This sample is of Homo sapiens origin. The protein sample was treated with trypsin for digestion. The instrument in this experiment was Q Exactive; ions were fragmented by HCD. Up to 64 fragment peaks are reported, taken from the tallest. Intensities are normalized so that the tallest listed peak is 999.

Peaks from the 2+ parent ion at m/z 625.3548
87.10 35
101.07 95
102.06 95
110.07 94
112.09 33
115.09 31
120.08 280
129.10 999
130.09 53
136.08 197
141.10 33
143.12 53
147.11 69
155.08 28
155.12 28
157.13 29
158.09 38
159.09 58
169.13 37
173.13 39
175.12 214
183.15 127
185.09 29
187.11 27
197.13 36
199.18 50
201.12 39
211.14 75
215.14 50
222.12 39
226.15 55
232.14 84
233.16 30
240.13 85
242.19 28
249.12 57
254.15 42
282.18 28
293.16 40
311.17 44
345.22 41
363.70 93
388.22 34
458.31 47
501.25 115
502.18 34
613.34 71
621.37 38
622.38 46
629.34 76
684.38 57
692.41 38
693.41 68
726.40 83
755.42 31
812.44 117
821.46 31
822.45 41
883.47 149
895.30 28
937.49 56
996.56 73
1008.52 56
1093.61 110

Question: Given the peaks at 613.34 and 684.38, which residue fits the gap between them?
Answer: Here the gap is 71.04, a match for alanine (A) with its residue mass of 71.04.

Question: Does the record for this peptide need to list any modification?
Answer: Yes, the peptide is modified: carbamidomethylation on the N-terminus.

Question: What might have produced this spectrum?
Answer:
1. (+57.02)-VPLAGAAGGPGIGR (0.90)

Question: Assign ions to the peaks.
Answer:
112.09  immonium R-NH3
129.10  a1
155.08  int GP
158.09  y1-NH3
175.12  y1
183.15  int PL-CO
211.14  int PL
226.15  a2
232.14  y2
254.15  b2
282.18  int PLA
345.22  y3
613.34  y7
684.38  y8
755.42  y9
812.44  y10
883.47  y11
996.56  y12
1093.61  y13

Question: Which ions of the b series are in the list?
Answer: b2.

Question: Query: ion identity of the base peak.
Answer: The annotation at m/z 129.10 is a1, which stands for the first residue (V), charge 1+, minus CO.

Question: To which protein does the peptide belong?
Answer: Small nuclear ribonucleoprotein-associated proteins B and B' (SNRPB, P14678), residues 95 to 108.